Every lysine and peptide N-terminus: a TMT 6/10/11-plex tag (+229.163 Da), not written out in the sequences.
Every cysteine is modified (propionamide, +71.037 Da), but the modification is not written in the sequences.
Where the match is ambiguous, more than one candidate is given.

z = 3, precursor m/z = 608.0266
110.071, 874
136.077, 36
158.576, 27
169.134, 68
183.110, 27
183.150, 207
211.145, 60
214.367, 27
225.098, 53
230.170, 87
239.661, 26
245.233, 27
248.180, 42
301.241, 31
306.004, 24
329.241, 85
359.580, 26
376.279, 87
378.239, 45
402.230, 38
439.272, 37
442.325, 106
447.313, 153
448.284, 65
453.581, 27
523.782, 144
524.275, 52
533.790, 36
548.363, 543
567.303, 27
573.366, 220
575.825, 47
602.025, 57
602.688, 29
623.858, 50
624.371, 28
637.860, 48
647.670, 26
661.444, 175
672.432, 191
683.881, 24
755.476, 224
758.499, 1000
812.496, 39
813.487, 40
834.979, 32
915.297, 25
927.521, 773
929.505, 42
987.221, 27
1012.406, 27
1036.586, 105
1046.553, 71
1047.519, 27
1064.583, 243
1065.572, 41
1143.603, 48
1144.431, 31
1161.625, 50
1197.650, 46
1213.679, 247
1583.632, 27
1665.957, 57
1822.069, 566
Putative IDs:
- VIMVT[-18.0106]GDHPITAK [0.80]
- VIMVTGD[-18.0106]HPITAK [0.05]
The fragments leave the site open.
Annotation for the leading candidate: 110.071 = immonium H; 183.150 = internal-PI-CO; 211.145 = internal-PI; 230.170 = cleaved tag; 301.241 = a1; 329.241 = b1; 376.279 = y1; 439.272 = y6-H2O(2+); 442.325 = b2; 447.313 = y2; 448.284 = y6(2+); 523.782 = b8-H2O(2+); 548.363 = y3; 567.303 = y9-NH3(2+); 573.366 = b3; 575.825 = y9(2+); 602.025 = p-H2O(3+); 637.860 = b10(2+); 661.444 = y4; 672.432 = b4; 755.476 = b5; 758.499 = y5; 812.496 = b6; 927.521 = b7; 1036.586 = a8; 1046.553 = b8-H2O; 1064.583 = b8; 1143.603 = b9-H2O; 1161.625 = b9; 1822.069 = p

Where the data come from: Organism: Mus musculus. Sample details: material: brain myelin; mixed conditions: wild type and FA2H knockout at 6, 13 and 17 months. The protease here was trypsin. Spectrometer: LTQ Orbitrap Velos. Processing: isotope clusters collapsed and converted to charge 1; other peaks left as measured.